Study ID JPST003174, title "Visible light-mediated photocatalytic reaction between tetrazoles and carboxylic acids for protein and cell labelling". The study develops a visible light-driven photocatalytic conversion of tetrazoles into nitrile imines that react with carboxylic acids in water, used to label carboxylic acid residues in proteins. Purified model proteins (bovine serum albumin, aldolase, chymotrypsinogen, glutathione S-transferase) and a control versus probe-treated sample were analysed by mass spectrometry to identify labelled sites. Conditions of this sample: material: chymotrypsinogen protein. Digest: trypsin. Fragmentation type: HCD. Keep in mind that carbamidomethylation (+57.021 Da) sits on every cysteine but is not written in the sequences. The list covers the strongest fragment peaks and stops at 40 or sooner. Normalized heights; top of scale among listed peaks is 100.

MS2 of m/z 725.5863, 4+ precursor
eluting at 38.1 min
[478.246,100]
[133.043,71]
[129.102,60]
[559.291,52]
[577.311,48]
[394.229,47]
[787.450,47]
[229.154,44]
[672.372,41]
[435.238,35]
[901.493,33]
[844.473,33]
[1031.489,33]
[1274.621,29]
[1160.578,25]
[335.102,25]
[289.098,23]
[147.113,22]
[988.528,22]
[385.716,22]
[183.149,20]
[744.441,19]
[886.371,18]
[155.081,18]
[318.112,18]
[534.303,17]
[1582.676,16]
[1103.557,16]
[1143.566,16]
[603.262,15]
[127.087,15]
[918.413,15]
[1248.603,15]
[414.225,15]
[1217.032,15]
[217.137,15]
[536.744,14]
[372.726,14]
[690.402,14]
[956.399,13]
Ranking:
* IKDAMICAGASGVSSCMGDSGGPLVCK[Carbamyl]K	very likely, 90%
Share of listed intensity explained: 76%
Bond coverage: 14 of 27
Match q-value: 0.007
Identified fragments:
GP-CO internal 127.087
y1-H2O 129.102
imm(C(cam)) 133.043
y1 147.113
GP internal 155.081
CAG internal 289.098
DAM internal 318.112
SSC internal 335.102
y6-NH3²⁺ 385.716
y6²⁺ 394.229
y7-NH3²⁺ 414.225
y3 478.246
b5 559.291
y4 577.311
b6 672.372
y5 690.402
y6 787.450
y7 844.473
y8 901.493
b27³⁺ 918.413
b19²⁺ 956.399
y9 988.528
b10 1031.489
y10 1103.557
y11 1160.578
b13 1274.621